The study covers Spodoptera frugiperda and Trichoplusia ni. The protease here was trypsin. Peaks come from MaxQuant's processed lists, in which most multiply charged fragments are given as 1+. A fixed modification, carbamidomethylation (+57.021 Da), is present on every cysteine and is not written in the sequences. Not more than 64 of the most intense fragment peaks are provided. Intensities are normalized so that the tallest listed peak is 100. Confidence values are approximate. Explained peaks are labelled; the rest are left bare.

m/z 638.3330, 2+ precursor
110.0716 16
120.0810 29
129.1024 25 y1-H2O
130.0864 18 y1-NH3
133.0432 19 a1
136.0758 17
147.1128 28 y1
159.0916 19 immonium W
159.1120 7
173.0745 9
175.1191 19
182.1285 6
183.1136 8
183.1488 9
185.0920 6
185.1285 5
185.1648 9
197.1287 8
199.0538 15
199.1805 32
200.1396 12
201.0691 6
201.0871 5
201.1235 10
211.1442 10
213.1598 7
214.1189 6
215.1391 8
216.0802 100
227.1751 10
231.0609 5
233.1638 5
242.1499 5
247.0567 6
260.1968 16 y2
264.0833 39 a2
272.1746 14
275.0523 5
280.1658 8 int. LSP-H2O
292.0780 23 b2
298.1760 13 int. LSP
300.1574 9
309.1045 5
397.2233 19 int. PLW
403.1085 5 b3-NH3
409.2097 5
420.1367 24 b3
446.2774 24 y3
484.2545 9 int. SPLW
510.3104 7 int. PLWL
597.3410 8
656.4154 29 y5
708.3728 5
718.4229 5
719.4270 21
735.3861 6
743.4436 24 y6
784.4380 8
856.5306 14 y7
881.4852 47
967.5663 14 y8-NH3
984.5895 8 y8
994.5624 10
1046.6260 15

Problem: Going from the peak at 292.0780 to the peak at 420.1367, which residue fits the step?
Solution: The spacing of 128.0587 matches glutamine (Q), whose residue mass is 128.0586.

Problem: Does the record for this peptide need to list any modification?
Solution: The answer is no.

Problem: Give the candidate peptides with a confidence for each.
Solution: CMQLSPLWLK
Match confidence: 0.99